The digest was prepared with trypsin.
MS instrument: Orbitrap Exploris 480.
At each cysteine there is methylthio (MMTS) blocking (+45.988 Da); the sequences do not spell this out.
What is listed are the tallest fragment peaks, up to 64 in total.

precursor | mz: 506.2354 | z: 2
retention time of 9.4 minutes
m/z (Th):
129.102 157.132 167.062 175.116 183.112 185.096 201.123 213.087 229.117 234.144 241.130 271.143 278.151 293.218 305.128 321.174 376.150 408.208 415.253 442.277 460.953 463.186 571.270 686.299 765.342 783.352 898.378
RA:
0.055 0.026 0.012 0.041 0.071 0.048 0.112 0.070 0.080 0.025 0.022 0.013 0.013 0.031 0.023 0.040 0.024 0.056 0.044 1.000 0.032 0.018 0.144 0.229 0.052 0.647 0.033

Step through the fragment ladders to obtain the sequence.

The 2+ precursor ion, m/z 506.2354, has neutral mass 1010.456 Da.

Start at 19.018 (water plus a proton) and follow the y series from the C-terminus:
y2 234.144: +215.126 = perhaps K + S (order unknown)
y3 321.174: +87.030 = S
y4 408.208: +87.034 = S
y5 571.270: +163.062 = Y
y6 686.299: +115.029 = D
y7 783.352: +97.053 = P
y8 898.378: +115.026 = D
How far from the last y ion to MH+? 113.09 = L/I

Result: LDPDYSS(215.126 Da), incomplete where a mass is shown. L = Leu or Ile.

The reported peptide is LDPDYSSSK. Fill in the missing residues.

The gap of 215.126 is SK, calculated 215.127.
The whole peptide comes to 1010.456 Da, against 1010.456 measured.

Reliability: high, 99%
Matched peaks:
y2 234.144
y3 321.174
y4 408.208
y5 571.270
y6 686.299
y7 783.352
y8 898.378
b2 229.117
y1-H2O 129.102
y7-H2O 765.342
a2 201.123
internal DP 213.087
internal PDY 376.150